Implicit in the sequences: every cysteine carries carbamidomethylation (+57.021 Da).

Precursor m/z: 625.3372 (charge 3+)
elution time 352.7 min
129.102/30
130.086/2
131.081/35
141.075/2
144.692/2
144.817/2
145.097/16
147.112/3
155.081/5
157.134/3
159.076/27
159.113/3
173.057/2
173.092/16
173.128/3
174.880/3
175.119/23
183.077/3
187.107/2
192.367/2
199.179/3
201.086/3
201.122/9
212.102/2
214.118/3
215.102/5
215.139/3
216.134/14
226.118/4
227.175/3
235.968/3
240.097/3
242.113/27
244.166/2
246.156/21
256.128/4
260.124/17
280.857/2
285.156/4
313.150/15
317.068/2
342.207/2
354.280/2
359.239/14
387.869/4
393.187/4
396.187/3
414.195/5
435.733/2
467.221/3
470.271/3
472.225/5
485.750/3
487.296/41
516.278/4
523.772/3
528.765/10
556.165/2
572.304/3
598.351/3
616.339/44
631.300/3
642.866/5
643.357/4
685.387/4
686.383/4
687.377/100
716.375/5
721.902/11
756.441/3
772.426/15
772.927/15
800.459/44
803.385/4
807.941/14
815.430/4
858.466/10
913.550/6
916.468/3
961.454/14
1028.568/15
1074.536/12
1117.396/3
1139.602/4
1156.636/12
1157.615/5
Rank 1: SATATASKQDLLAEQLAR
Match confidence: 99%
PTMs: none | Calculated mass: 1872.9905 Da | Stretches of unproven order: S1-A2
Labelled peaks:
a(2)	131.081
AT-CO internal	145.097
AT-H2O internal	155.081
b(2)	159.076
AT internal	173.092
y(1)	175.119
AE-H2O internal	183.077
LL-CO internal	199.179
AE internal	201.086
SK internal	216.134
LL internal	227.175
b(3)-H2O	242.113
y(2)	246.156
b(3)	260.124
b(4)-H2O	313.150
y(3)	359.239
b(5)-H2O	414.195
y(4)-NH3	470.271
b(10)-H2O^2+	472.225
y(4)	487.296
b(11)-H2O^2+	528.765
y(5)	616.339
y(11)^2+	642.866
y(12)^2+	686.383
y(6)	687.377
y(13)^2+	721.902
y(14)^2+	772.426
y(14)^2+ M+1	772.927
y(7)	800.459
y(15)^2+	807.941
y(16)^2+	858.466
y(8)	913.550
b(10)	961.454
y(9)	1028.568
b(11)	1074.536
y(10)-NH3	1139.602
y(10)	1156.636

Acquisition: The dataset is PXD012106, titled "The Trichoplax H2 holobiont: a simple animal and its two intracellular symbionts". Taxonomy: Trichoplax sp. H2. The protein sample was treated with trypsin for digestion. How were the spectra acquired? On Q Exactive, using HCD.